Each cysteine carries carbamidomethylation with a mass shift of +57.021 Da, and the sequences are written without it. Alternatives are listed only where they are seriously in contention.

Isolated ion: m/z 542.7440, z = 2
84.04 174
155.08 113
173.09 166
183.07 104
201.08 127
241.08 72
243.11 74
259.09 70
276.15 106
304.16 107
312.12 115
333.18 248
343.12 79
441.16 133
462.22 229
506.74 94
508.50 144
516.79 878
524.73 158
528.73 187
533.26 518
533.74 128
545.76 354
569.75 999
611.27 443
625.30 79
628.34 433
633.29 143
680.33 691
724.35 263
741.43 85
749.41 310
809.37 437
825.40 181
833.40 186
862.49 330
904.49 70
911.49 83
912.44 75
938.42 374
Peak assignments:
276.15,y2 +EK
611.27,y5 +GYD
724.35,y6 +L
825.40,y7 +T
912.44,y8 +S
343.12,b4-18
533.74,p-18^2
Ranked matches:
- DGSTLGYDEK | 90%
Mods: none
Formula: C45H69N11O20
Theoretical neutral mass: 1083.4720 Da
Precursor error: +1.3 ppm
Cleavages seen: 5 of 9
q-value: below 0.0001
Protein's organism: Cuniculiplasma divulgatum
Precursor neutral mass: 1083.473 Da
Stretches of unproven order: D1-G2, G6-D8, E9-K10

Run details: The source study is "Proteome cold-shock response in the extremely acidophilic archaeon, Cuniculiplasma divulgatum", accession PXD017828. Sample origin: Cuniculiplasma divulgatum. Cells bead-beaten in ammonium bicarbonate with protease inhibitors; RapiGest denaturation, DTT/iodoacetamide, overnight trypsin digestion; glycophosphorylase B standard spiked; nanoACQUITY UPLC with SYNAPT G2-Si label-free quantification. Digestion protease: trypsin.